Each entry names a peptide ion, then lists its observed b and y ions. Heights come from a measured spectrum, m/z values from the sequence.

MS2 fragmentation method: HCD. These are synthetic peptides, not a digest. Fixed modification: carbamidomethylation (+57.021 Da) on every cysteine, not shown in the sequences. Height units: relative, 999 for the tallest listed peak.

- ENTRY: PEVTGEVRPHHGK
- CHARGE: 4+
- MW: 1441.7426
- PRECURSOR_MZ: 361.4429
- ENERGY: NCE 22
#质荷比 相对强度 归属
559.297 999 y10^2+
508.773 785 y9^2+
277.496 703 y7^3+
171.100 437 y3^2+
415.741 397 y7^2+
480.262 367 y8^2+
227.103 355 b2
373.200 280 y10^3+
551.786 244 b10^2+
326.171 188 b3
341.193 165 y3
406.223 163 y11^3+
204.134 125 y2
368.193 93 b10^3+
613.283 78 b6
339.518 78 y9^3+
366.207 70 y6^2+
427.219 69 b4
484.240 62 b5
608.831 39 y11^2+
413.879 37 b11^3+
432.886 33 b12^3+
483.256 29 b9^2+
575.305 28 y5
288.156 27 y5^2+
320.510 21 y8^3+
434.730 21 b8^2+
449.237 16 y12^3+
147.113 15 y1

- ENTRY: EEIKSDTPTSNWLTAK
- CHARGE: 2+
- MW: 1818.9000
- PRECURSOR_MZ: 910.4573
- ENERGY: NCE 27
#质荷比 相对强度 归属
1320.643 999 y12
1017.536 990 y9
259.092 953 b2
724.873 941 y13^2+
781.415 688 y14^2+
319.198 507 y3
1118.584 382 y10
1233.611 340 y11
372.177 321 b3
702.330 271 b6
218.150 251 y2
803.378 235 b7
147.113 228 y1
587.304 204 b5
1448.738 189 y13
432.282 177 y4
618.361 149 y5
694.820 113 b12^2+
845.936 103 y15^2+
500.271 90 b4
1501.717 77 b13
1202.554 75 b11
1388.633 66 b12
819.436 62 y7
801.886 52 b14^2+
920.484 50 y8
1088.511 43 b10
732.404 42 y6
1673.802 35 b15
559.796 31 y10^2+

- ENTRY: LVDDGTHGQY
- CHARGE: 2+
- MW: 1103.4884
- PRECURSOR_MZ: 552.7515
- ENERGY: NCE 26
#质荷比 相对强度 归属
892.343 999 y8
213.160 310 b2
991.412 137 y9
777.316 97 y7
662.289 77 y6
923.422 61 b9
182.081 60 y1
328.187 45 b3
462.215 35 b9^2+
504.220 35 y4
496.209 25 y9^2+
443.214 17 b4
605.268 11 y5
795.363 10 b8
738.342 10 b7
446.675 7 y8^2+
367.161 6 y3
398.185 4 b8^2+
310.140 3 y2
601.283 3 b6

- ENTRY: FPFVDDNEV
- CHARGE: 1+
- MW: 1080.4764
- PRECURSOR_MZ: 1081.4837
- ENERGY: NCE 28
#质荷比 相对强度 归属
392.197 999 b3
245.128 825 b2
964.405 767 b8
491.265 655 b4
721.319 611 b6
606.292 559 b5
934.415 523 y8
835.362 372 b7
690.294 259 y6

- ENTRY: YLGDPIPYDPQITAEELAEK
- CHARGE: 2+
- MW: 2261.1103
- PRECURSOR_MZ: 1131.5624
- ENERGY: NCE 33
#质荷比 相对强度 归属
1228.642 999 y11
1603.785 801 y14
449.203 708 b4
659.340 545 b6
277.155 488 b2
546.256 419 b5
802.396 336 y14^2+
890.447 323 y8
1131.589 177 y10
789.399 175 y7
1343.669 161 y12
718.362 130 y6
1003.531 115 y9
334.176 115 b3
347.193 113 y3
460.277 95 y4
589.319 91 y5
614.825 87 y11^2+
276.155 85 y2
147.113 67 y1
1506.732 56 y13
1813.922 46 y16
672.338 38 y12^2+

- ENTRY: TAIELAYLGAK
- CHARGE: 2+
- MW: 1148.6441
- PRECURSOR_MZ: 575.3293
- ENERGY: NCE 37
#质荷比 相对强度 归属
173.092 999 b2
275.171 724 y3
388.255 628 y4
735.440 571 y7
622.356 500 y6
864.483 491 y8
551.319 418 y5
147.113 168 y1
286.176 168 b3
977.567 167 y9
218.150 135 y2
415.219 81 b4
1048.604 18 y10
528.303 9 b5
368.224 9 y7^2+
311.682 6 y6^2+
599.340 2 b6

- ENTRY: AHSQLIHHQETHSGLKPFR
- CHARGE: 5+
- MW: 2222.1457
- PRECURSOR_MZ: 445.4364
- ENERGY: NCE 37
#质荷比 相对强度 归属
419.240 999 y3
209.103 502 b2
175.119 449 y1
322.187 359 y2
210.124 225 y3^2+
804.473 220 y7
547.335 150 y4
717.441 139 y6
537.278 109 b5
424.194 96 b4
296.135 84 b3
641.818 81 b11^2+
650.362 77 b6
718.873 74 y12^2+
787.421 73 b7
402.740 70 y7^2+
525.271 35 y13^3+
660.419 25 y5
591.294 25 b10^2+
1042.579 24 y9
274.171 20 y4^2+
526.773 20 b9^2+
471.269 18 y8^2+

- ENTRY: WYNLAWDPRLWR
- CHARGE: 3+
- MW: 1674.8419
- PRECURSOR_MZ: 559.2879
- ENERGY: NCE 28
#质荷比 相对强度 归属
364.222 999 y5^2+
663.857 360 y10^2+
745.389 169 y11^2+
550.293 89 y8^2+
606.835 79 y9^2+
727.436 45 y5
350.150 40 b2
464.193 33 b3
514.775 31 y7^2+
648.314 13 b5
421.735 12 y6^2+
949.420 11 b7
577.277 11 b4
175.119 10 y1
751.372 9 b11^2+
474.282 3 y3
842.463 2 y6
834.393 2 b6
361.198 2 y2
1028.542 2 y7
315.695 1 y4^2+

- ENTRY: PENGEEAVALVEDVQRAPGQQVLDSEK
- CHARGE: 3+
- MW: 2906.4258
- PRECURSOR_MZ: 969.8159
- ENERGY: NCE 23
#质荷比 相对强度 归属
1041.545 999 y19^2+
227.103 865 b2
949.484 681 y17^2+
777.915 415 y14^2+
826.358 413 b8
1191.119 406 y22^2+
1126.598 405 y21^2+
341.146 380 b3
1284.151 369 y24^2+
527.210 362 b5
1006.026 356 y18^2+
904.445 346 b17^2+
147.113 346 y1
1091.079 331 y20^2+
363.187 331 y3
727.289 241 b7

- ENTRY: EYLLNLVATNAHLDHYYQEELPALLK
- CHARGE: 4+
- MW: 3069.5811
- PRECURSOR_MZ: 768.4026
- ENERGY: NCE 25
#质荷比 相对强度 归属
851.443 999 y22^3+
775.734 842 y20^3+
293.113 700 b2
813.429 601 y21^3+
742.711 567 y19^3+
889.138 502 y23^3+
406.197 388 b3
1113.563 317 y19^2+
926.832 306 y24^3+
541.371 192 y5
1163.097 158 y20^2+
719.032 117 y18^3+
912.540 107 y8
1078.045 99 y18^2+
783.497 75 y7
260.197 67 y2
654.455 67 y6
1040.599 62 y9
519.281 62 b4
934.981 57 y15^2+
147.113 51 y1
1203.662 46 y10
746.408 40 b6
633.324 39 b5
683.866 33 y11^2+
602.335 30 y10^2+
1219.639 30 y21^2+
520.803 30 y9^2+
752.396 28 y12^2+
1276.661 27 y22^2+
866.451 26 y14^2+
373.281 23 y3
809.909 20 y13^2+
934.471 19 b16^2+
271.189 19 y5^2+
981.187 17 y25^3+
623.656 11 y15^3+
444.318 10 y4
975.499 10 b25^3+
1366.725 7 y11

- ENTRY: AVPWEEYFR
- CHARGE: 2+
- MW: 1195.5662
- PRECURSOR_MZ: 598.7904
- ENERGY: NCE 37
#质荷比 相对强度 归属
929.415 999 y6
743.336 923 y5
1026.468 398 y7
614.293 292 y4
513.738 184 y7^2+
485.251 167 y3
175.119 133 y1
171.113 76 b2
322.187 46 y2
465.211 12 y6^2+

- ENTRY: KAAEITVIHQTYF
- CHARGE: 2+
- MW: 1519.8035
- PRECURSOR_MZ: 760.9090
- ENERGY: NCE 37
#质荷比 相对强度 归属
826.503 999 b8
713.419 764 b7
482.285 611 b9^2+
963.562 556 b9
695.315 530 y5
200.139 406 b2
546.314 403 b10^2+
513.303 374 b5
329.150 373 y2
400.219 328 b4
271.176 296 b3
614.351 222 b6
166.086 188 y1
596.838 171 b11^2+
561.303 90 y9^2+
1008.515 76 y8
558.256 71 y4
357.213 67 b7^2+
1091.621 43 b10
1121.599 23 y9
1321.679 19 y11
1250.642 19 y10
1392.716 17 y12
907.467 17 y7

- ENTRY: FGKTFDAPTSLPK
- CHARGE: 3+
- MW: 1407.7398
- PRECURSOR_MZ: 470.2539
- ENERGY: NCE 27
#质荷比 相对强度 归属
321.695 999 y6^2+
642.382 912 y6
244.166 474 y2
545.329 380 y5
696.335 322 b6
767.372 305 b7
348.671 277 b6^2+
147.113 248 y1
384.190 244 b7^2+
444.282 179 y4
631.343 142 y12^2+
581.308 94 b5
434.240 77 b4
333.192 75 b3
357.213 70 y7^2+
205.097 52 b2

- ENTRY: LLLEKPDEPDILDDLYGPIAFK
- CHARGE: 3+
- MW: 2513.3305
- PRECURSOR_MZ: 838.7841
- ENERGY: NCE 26
#质荷比 相对强度 归属
632.377 999 y6
795.440 936 y7
1138.578 777 y10
1150.599 537 b10
227.175 406 b2
294.181 403 y2
803.914 363 b14^2+
1263.683 333 b11
1023.551 320 y9
938.519 304 b8
575.355 295 y5
575.803 267 b10^2+
365.218 252 y3
1251.662 217 y11
147.113 212 y1
908.524 200 y8
340.259 128 b3
469.302 121 b4
860.456 111 b15^2+
1144.589 109 y20^2+
597.397 99 b5
746.401 87 b13^2+
970.499 75 b17^2+
1111.086 59 b20^2+